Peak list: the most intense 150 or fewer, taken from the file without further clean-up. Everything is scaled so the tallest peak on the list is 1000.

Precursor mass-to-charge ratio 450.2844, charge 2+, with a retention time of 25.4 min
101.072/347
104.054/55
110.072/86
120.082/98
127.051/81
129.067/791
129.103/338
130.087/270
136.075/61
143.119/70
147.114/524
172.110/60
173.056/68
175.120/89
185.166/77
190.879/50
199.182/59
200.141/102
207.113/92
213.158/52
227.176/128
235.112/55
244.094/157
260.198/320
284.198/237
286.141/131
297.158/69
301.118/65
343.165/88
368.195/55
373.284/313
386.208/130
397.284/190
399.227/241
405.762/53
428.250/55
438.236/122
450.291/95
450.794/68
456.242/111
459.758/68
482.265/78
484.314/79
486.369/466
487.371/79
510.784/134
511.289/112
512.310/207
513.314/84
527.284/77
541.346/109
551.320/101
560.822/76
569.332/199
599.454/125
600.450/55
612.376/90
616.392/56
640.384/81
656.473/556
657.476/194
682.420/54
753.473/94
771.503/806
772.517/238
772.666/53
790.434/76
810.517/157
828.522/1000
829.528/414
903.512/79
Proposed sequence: AGDGLLLIK
Chance of being right: 99%
Modifications: none
Theoretical neutral mass: 898.5488 Da
Precursor error: +6.1 ppm
Share of listed intensity explained: 68%
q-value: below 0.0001
Protein match: 23S rRNA (Uracil(1939)-C(5))-methyltransferase RlmD (DEACI_2851, A0A8S0X6B6)
Organism: Acididesulfobacillus acetoxydans
Order not shown by the fragments: none
Fragment annotation: y1 147.114; y2 260.198; y3 373.284; y4 486.369; y5 599.454; y6 656.473; y7 771.503; y8 828.522; b2 129.067; b3 244.094; b4 301.118; b6 527.284; y1-18 129.103; y1-17 130.087; y8-18 810.517; y8-18(2+) 405.762; a2 101.072; internal-GD 173.056; internal-LL-28 199.182; internal-LL 227.176; internal-GLL 284.198; internal-DGL 286.141; internal-GDGL 343.165; internal-GLLL 397.284; internal-DGLL 399.227; y4 isotope 487.371; y6 isotope 657.476; y8 isotope 829.528

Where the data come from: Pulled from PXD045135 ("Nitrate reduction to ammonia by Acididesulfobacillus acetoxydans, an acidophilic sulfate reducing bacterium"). Sample organism: Acididesulfobacillus acetoxydans. The sample: strain: DSM 29876; material: cells; medium: anoxic basal medium with glycerol and yeast extract; time: mid-exponential phase; treatment: sulfate as electron acceptor (20 mM sulfate). Digest: trypsin. The instrument was Orbitrap Exploris 480, and the fragmentation method was HCD.